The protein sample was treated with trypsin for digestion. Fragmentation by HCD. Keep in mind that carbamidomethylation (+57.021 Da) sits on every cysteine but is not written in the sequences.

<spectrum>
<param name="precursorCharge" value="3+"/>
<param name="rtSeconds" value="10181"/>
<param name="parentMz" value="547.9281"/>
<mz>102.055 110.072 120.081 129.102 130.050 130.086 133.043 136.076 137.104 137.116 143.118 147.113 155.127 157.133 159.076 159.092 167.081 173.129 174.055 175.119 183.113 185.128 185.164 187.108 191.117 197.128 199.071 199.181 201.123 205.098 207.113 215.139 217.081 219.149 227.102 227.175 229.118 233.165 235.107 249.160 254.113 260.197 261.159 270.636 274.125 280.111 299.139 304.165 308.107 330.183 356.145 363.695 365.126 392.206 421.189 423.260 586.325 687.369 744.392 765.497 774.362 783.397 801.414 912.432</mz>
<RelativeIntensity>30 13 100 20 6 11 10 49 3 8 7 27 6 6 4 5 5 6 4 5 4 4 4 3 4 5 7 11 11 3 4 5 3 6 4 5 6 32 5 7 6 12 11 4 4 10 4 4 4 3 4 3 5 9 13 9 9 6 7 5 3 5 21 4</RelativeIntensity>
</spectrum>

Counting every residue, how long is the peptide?
14 amino acid residues.

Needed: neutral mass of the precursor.
Take the m/z, subtract 1.00728, multiply what remains by 3, and you get 1640.762 Da.

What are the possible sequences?
FLCFGSEGGTYYIK
Probability: 0.99
Other possibilities: nothing close

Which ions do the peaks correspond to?
m/z 102.055: Imm-E
m/z 120.081: Imm-F
m/z 129.102: y1-18
m/z 130.086: y1-17
m/z 133.043: Imm-C(cam)
m/z 136.076: Imm-Y
m/z 147.113: y1
m/z 159.076: internal GT
m/z 199.071: internal SE-18
m/z 205.098: internal FG
m/z 217.081: internal SE
m/z 233.165: a2
m/z 260.197: y2
m/z 261.159: b2
m/z 280.111: internal CF-28
m/z 308.107: internal CF
m/z 363.695: y6-18^2+
m/z 365.126: internal CFG
m/z 392.206: y7-18^2+
m/z 421.189: b3
m/z 423.260: y3
m/z 586.325: y4
m/z 687.369: y5
m/z 744.392: y6
m/z 783.397: y7-18
m/z 801.414: y7

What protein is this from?
RNA-binding protein RO60 (RO60, P10155), residues 36 to 49.

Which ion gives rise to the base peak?
The ion Imm-F accounts for m/z 120.081: the immonium ion of phenylalanine.

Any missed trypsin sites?
There are none.

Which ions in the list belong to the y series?
y1, y2, y3, y4, y5, y6 and y7.